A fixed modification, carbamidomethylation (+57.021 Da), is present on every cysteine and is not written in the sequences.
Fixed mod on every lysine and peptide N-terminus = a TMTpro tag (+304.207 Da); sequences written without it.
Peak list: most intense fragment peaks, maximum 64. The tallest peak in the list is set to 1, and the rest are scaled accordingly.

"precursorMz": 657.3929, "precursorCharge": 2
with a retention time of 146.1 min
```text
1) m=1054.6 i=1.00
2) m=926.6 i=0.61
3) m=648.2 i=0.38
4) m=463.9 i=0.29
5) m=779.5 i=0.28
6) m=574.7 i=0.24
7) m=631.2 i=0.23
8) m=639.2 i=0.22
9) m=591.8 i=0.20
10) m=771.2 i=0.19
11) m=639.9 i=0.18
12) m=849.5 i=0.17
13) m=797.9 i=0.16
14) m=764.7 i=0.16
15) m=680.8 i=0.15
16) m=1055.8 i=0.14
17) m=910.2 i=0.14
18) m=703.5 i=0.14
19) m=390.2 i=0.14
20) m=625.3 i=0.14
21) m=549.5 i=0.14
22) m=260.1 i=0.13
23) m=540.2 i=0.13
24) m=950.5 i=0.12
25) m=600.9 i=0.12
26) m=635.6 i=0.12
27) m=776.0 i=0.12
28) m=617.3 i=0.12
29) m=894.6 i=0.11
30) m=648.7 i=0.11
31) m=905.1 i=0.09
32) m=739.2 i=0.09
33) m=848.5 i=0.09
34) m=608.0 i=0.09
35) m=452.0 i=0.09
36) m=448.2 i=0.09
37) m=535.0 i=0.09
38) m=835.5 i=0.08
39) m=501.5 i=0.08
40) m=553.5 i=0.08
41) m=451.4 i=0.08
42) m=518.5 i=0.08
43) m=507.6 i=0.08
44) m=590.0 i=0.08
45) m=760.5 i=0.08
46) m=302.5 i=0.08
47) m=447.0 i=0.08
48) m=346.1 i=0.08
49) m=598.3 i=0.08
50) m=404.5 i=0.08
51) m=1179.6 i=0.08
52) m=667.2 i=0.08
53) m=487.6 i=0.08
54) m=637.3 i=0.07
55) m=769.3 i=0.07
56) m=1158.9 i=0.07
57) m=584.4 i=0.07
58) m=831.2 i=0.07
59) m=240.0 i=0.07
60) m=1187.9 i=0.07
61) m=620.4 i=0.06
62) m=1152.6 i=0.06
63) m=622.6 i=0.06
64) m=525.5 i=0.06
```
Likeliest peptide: TFLLFQQL [strong]
Mods: only the fixed ones
Molecular formula: C58[13C]7H101N11[15N]2O15
Error: -0.2 ppm
Source protein: Signal transducer and activator of transcription 1 (Stat1, P42225)
Location: 305-312
Peptide ends: one end was not made by the enzyme
Order not fixed by the main ion series: T1-L4, Q7-L8
Annotation: 260.1 -> y2 | 779.5 -> b4 | 926.6 -> b5 | 1054.6 -> b6 | 1055.8 -> b6+i

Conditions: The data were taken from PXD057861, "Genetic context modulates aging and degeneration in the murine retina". The biological material was derived from Mus musculus. Sample conditions: material: retina; mixed conditions: nine mouse strains at 4, 12 and 18 months, both sexes, plus pooled carrier channel. Proteins were cut into peptides with trypsin. MS instrument: Orbitrap Eclipse | fragmentation: CID. Fragment m/z values are accurate only to about 0.5.